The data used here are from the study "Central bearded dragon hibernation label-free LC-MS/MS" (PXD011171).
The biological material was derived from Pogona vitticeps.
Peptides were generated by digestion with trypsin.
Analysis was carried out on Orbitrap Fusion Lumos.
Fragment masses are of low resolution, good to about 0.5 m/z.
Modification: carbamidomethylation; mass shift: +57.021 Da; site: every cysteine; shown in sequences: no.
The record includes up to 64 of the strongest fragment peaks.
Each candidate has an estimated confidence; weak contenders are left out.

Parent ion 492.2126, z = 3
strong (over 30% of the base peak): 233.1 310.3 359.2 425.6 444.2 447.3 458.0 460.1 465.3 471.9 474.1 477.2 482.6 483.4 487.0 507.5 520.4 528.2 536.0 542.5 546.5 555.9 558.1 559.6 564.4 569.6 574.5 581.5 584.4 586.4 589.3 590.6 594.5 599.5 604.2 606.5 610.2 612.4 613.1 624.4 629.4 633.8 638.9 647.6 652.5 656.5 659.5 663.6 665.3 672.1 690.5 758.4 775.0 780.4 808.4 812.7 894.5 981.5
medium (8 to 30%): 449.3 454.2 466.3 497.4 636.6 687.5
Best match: YNSESNDAFHYK
Reliability: near certain, 99%
PTMs: none
Calculated monoisotopic mass: 1473.6161 Da
Cleavages seen: 10 of 11
Protein: T-kininogen 1-like (LOC110088341, A0A6J0V005)
Position in protein: 269-280
Taxon: Pogona vitticeps
Ions assigned: y2 = 310.3, y3 = 447.3, y9++ = 555.9, y4 = 594.5, y10++ = 599.5, y11++ = 656.5, y5 = 665.3, y6 = 780.4, y7 = 894.5, y8 = 981.5